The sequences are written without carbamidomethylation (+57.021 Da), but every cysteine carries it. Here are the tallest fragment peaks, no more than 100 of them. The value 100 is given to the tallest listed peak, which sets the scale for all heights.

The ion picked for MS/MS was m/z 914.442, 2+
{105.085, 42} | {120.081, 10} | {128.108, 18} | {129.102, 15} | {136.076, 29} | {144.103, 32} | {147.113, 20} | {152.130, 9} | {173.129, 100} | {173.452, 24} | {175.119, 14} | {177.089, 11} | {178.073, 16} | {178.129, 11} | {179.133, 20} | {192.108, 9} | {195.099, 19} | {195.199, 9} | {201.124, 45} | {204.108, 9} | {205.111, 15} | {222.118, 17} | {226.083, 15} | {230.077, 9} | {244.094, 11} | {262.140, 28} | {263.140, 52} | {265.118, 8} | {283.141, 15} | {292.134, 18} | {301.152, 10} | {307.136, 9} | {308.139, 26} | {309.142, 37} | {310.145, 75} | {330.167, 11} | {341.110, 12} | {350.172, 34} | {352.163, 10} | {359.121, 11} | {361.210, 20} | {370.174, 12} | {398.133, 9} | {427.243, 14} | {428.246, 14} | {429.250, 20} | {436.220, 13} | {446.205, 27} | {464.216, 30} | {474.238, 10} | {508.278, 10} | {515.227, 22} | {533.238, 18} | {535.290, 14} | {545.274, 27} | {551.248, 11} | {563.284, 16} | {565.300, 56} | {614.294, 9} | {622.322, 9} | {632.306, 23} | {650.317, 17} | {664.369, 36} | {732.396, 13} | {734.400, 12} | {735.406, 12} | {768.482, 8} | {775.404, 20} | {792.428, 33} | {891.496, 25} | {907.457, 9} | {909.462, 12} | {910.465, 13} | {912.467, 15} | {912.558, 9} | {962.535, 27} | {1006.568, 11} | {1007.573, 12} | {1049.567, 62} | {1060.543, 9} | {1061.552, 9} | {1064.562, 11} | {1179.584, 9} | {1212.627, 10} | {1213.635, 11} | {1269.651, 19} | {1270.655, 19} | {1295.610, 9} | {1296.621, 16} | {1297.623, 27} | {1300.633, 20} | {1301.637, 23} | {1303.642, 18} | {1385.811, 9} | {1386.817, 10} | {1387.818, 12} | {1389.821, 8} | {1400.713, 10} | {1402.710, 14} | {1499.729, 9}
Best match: TVENDGYSAVQVGFVDK
Probability: 99%
Alternatives: -
Elemental formula: C80H122N20O29
Calculated mass: 1826.8687 Da
Intensity explained: 33%
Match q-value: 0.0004
Residues whose order the peaks leave open: T1-V2, N4-D5
Assignments: 120.08 -> imm(F), 129.10 -> y1-H2O, 136.08 -> imm(Y), 147.11 -> y1, 173.13 -> a2, 201.12 -> b2, 262.14 -> y2, 330.17 -> b3, 341.11 -> internal-END-H2O, 359.12 -> internal-END, 361.21 -> y3, 508.28 -> y4, 565.30 -> y5, 664.37 -> y6, 775.40 -> y7-NH3, 792.43 -> y7, 891.50 -> y8, 962.54 -> y9, 1049.57 -> y10, 1212.63 -> y11, 1213.64 -> y11 M+1, 1269.65 -> y12, 1270.66 -> y12 M+1

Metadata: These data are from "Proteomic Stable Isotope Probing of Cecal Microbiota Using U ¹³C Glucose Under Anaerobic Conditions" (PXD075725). The digesting enzyme was trypsin. Which instrument and fragmentation? Orbitrap Fusion Lumos and HCD.